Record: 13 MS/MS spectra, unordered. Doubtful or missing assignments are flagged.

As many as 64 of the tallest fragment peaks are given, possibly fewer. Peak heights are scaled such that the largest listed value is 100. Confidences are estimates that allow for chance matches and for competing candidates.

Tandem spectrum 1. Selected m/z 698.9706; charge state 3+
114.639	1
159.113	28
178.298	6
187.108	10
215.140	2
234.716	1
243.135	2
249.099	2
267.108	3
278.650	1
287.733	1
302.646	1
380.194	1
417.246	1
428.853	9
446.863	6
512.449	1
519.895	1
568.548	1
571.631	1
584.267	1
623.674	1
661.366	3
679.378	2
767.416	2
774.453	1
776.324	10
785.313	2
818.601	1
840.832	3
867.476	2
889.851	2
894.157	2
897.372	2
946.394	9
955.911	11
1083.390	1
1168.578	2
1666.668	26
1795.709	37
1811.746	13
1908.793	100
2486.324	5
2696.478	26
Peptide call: no peptide assigned

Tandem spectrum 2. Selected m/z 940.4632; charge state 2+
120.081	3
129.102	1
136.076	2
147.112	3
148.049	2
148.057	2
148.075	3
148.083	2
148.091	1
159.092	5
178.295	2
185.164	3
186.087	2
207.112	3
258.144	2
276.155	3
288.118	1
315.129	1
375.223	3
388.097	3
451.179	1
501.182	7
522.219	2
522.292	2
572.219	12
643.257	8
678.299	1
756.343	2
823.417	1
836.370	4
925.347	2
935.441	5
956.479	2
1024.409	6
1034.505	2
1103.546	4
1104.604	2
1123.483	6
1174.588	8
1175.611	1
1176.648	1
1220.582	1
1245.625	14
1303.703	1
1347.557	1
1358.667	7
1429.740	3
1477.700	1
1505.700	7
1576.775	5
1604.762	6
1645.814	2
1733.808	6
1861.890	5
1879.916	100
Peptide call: unidentified

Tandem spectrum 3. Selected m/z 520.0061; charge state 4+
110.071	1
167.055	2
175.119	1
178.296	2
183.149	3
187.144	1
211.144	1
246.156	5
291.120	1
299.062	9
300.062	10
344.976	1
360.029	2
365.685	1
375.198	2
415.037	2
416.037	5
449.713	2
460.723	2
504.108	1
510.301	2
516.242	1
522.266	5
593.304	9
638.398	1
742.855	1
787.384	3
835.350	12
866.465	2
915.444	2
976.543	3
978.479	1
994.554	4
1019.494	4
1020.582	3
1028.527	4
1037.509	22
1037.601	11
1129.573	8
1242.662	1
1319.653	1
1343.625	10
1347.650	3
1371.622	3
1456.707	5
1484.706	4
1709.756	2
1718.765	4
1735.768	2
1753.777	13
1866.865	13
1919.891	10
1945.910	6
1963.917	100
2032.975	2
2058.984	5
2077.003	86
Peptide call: IPLSQEEITLQGHAFEAR + a calcium ion in place of two protons (+37.947 Da) (site open) (0.90)
Assigned peaks:
110.071: immonium H
175.119: y1
183.149: a2
211.144: b2
246.156: y2
365.685: y6^2
375.198: y3
449.713: y8-17^2
522.266: y4
593.304: y5
742.855: b13^2
787.384: y7
835.350: b7
915.444: y8
1028.527: y9
1129.573: y10
1242.662: y11
1319.653: a12
1347.650: b12
1456.707: a13
1484.706: b13
1735.768: y15-18
1753.777: y15
1866.865: y16
1945.910: y17-18
1963.917: y17
2077.003: precursor

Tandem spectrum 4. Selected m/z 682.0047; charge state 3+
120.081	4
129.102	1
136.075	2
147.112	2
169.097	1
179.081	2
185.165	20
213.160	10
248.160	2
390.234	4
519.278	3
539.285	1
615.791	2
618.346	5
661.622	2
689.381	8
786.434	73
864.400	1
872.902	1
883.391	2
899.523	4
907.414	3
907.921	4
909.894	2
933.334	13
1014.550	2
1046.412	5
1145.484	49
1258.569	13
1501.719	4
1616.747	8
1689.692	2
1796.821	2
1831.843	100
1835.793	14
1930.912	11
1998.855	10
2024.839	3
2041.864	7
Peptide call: LVSQDNFGFDLPAVEAATK and a sodium ion in place of a proton (+21.982 Da), position not fixed by the fragments (0.90)
Assigned peaks:
120.081: immonium F
129.102: y1-18
147.112: y1
169.097: internal PA
185.165: a2
213.160: b2
248.160: y2
390.234: y4
519.278: y5
539.285: internal PAVEAA
618.346: y6
689.381: y7
786.434: y8
864.400: y16-17^2
872.902: y16^2
883.391: b8
899.523: y9
907.414: y17-18^2
907.921: y17-18^2 isotope
1014.550: y10
1145.484: b10
1258.569: b11
1616.747: y15
1831.843: y17
1930.912: y18

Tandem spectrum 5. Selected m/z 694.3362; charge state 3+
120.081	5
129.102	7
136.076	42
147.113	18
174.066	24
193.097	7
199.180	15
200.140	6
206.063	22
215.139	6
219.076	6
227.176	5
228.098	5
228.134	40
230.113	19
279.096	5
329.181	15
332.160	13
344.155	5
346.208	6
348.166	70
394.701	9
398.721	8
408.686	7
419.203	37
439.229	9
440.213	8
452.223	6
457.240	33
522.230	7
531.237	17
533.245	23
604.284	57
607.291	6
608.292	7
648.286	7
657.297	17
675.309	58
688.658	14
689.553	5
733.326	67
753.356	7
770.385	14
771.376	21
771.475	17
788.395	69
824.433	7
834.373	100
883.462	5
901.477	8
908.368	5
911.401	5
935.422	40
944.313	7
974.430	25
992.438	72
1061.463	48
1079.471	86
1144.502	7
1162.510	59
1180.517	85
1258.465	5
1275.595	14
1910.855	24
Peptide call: FSAC[Carbamidomethyl]SLQEEKLIYVSER with a sodium ion in place of a proton (+21.982 Da) (unlocalised) (0.40); or other (0.60)
Assigned peaks:
120.081: immonium F
136.076: immonium Y
329.181: internal SLQ
394.701: y6^2
648.286: b6-18
657.297: y5-18
675.309: y5
688.658: precursor-17^3
770.385: y6-18
771.376: y6-17
788.395: y6
883.462: y7-18
901.477: y7
1162.510: b10-18
1275.595: b11-18

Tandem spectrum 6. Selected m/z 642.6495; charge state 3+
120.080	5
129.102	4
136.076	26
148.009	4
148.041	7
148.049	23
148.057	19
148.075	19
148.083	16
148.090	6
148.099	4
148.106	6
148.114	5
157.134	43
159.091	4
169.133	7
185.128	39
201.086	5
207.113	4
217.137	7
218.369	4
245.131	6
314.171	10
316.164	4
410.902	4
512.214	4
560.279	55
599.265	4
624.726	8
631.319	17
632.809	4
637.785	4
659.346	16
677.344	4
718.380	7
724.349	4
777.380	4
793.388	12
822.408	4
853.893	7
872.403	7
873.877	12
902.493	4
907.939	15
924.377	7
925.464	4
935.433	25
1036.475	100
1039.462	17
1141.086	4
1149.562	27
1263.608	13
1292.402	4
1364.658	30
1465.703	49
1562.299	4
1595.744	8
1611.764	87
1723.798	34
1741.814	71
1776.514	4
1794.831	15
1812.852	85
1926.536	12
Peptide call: IAEFTTNLTEEEEK[Carbamidomethyl]SK (0.30); or IAEFTTNLTEEE[Carbamidomethyl]EKSK (0.20); or IAEFTTNLTEEEE[Carbamidomethyl]KSK (0.20); or other (0.30)
The fragments leave the site open.
Assigned peaks (first sequence):
120.080: immonium F
129.102: y1-18
157.134: a2
185.128: b2
201.086: internal AE
314.171: b3
677.344: y5
724.349: y12-18^2
777.380: b7
935.433: y7
1036.475: y8
1149.562: y9
1263.608: y10
1364.658: y11
1465.703: y12
1595.744: y13-17
1723.798: y14-18
1741.814: y14
1794.831: y15-18
1812.852: y15

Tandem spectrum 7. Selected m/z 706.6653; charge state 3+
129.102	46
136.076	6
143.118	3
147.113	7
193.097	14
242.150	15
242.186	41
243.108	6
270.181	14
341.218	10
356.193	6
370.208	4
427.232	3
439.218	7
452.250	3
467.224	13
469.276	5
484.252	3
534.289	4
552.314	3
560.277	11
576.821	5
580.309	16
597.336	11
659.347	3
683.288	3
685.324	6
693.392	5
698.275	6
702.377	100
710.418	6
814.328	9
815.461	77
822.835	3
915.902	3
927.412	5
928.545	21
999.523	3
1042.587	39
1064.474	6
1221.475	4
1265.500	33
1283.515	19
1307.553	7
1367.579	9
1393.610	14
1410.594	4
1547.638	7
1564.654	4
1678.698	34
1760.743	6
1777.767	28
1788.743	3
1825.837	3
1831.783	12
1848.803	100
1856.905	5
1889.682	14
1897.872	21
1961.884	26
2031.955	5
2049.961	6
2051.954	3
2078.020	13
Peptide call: [Carbamidomethyl]-VLAVNQENEHLMEDYEK (0.85); or other (0.15)
Calculated mass: 2116.9735 Da
Precursor mass error: +0.3 ppm
Cleavages seen: 12 of 16
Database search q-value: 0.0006
Assigned peaks:
129.102: a1
136.076: immonium Y
147.113: y1
242.186: a2
243.108: internal NQ
270.181: b2
341.218: b3
439.218: y3
683.288: y5
814.328: y6
915.902: y15-18^2
927.412: y7
1064.474: y8
1307.553: y10
1547.638: y12-17
1564.654: y12
1678.698: y13
1760.743: y14-17
1777.767: y14
1831.783: y15-17
1848.803: y15
1961.884: y16

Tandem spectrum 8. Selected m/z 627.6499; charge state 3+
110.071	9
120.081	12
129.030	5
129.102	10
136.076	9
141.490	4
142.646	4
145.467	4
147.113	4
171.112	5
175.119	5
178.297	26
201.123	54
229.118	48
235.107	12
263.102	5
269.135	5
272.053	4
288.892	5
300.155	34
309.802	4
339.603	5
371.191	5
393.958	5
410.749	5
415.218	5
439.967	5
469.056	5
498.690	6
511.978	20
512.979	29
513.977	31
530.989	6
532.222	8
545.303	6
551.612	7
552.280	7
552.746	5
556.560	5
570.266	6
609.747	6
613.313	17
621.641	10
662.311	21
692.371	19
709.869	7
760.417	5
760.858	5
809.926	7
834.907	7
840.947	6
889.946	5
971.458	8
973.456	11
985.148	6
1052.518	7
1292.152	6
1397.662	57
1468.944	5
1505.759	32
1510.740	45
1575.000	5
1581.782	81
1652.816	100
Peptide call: DLAALGDKVNSLGETAER plus a sodium ion in place of a proton (+21.982 Da), site not determined (0.40); or other (0.60)
Assigned peaks:
171.112: internal LG
175.119: y1
201.123: a2
229.118: b2
300.155: b3
371.191: b4
551.612: y16^3
613.313: y11^2
621.641: precursor-18^3
662.311: y12-17^2
1397.662: y13
1510.740: y14
1581.782: y15
1652.816: y16

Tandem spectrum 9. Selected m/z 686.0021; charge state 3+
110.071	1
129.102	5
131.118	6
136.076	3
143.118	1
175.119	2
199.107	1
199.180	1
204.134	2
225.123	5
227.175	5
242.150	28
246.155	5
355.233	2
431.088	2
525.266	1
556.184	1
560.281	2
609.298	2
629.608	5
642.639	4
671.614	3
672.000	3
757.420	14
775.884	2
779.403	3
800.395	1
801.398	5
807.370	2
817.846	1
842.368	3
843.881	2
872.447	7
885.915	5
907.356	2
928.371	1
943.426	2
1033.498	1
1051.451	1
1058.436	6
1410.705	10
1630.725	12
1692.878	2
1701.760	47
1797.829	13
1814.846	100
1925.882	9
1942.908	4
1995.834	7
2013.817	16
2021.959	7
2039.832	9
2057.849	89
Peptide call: LQIASDENYKDPTNLQGK + a sodium ion in place of a proton (+21.982 Da) (site open) (0.40); or other (0.60)
Assigned peaks:
129.102: y1-18
136.076: immonium Y
199.107: internal PT
204.134: y2
225.123: b2-17
242.150: b2
355.233: b3
757.420: y7
872.447: y8
1630.725: y14
1701.760: y15
1797.829: y16-17
1814.846: y16
1925.882: y17-17
1942.908: y17

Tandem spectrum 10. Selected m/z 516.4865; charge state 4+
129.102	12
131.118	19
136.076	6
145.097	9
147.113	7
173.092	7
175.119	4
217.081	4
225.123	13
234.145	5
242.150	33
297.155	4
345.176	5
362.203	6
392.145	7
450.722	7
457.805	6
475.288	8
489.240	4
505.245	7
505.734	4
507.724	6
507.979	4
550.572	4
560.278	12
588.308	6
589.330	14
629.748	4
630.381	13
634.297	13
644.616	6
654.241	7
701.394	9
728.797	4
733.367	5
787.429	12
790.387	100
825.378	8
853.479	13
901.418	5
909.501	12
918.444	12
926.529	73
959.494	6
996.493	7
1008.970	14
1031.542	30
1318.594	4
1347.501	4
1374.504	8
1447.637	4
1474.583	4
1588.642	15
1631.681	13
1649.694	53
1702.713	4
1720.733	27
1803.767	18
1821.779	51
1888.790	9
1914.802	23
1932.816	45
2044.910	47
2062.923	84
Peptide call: LQTASDESYKDPTNIQSK + a calcium ion in place of two protons (+37.947 Da) (site open) (0.90)
Assigned peaks:
129.102: y1-18
136.076: immonium Y
147.113: y1
173.092: y3-17^2
225.123: b2-17
234.145: y2
242.150: b2
345.176: y3-17
362.203: y3
475.288: y4
550.572: y14^3
589.330: y5
629.748: b11-18^2
728.797: b13-18^2
787.429: y7
1318.594: y11
1447.637: y12
1588.642: b14
1631.681: y14-18
1649.694: y14
1702.713: y15-18
1720.733: y15
1803.767: y16-18
1821.779: y16
1932.816: y17-17
2062.923: precursor

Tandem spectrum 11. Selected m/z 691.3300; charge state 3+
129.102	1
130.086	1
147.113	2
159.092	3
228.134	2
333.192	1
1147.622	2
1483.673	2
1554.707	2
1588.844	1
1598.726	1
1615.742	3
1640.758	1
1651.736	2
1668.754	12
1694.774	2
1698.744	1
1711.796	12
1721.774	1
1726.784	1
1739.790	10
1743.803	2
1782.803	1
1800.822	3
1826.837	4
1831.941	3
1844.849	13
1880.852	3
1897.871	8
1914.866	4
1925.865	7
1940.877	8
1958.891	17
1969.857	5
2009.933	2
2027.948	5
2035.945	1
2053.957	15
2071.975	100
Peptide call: INTQWLLTSGTTEANAWK with a calcium ion in place of two protons (+37.947 Da); the site is not settled (0.90)
Assigned peaks:
129.102: y1-18
130.086: y1-17
147.113: y1
159.092: immonium W
228.134: b2
333.192: y2
1483.673: b13
1554.707: b14
1598.726: y14-17
1615.742: y14
1640.758: a15
1651.736: b15-17
1668.754: b15
1711.796: a16
1721.774: b16-18
1726.784: y15-17
1739.790: b16
1743.803: y15
1826.837: y16-18
1844.849: y16
1897.871: a17
1925.865: b17
1940.877: y17-18
1958.891: y17
2071.975: precursor

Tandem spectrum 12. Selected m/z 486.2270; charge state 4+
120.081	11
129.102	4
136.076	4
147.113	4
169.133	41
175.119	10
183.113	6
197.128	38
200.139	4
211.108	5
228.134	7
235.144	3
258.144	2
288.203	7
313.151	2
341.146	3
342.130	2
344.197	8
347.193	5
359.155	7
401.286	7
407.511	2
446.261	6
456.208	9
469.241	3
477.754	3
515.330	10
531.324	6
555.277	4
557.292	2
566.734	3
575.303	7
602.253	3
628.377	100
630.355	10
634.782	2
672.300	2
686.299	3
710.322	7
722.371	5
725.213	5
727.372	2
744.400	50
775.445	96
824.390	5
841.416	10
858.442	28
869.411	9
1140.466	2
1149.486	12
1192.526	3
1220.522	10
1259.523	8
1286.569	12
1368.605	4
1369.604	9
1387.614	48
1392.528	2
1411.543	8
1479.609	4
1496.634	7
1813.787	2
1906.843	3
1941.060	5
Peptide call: unknown

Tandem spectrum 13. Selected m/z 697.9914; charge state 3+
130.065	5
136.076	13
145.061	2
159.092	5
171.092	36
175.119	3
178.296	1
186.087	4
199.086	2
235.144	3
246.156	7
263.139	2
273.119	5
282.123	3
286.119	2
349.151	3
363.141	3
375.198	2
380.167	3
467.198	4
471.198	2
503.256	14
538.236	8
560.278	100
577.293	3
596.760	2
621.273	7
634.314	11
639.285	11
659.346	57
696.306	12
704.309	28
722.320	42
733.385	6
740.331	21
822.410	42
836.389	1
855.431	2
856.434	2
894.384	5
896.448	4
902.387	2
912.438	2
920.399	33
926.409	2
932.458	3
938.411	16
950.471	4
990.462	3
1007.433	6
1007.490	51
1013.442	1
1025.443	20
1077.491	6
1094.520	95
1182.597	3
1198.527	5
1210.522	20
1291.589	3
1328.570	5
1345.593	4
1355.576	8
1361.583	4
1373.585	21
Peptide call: unassigned

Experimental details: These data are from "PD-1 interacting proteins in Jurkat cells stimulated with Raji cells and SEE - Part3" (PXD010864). Biological source: Homo sapiens. The peptides come from proteins digested with trypsin. The mass spectrometer was Orbitrap Fusion Lumos. Where isotope peaks gave a fragment's charge, it was converted to its singly charged m/z.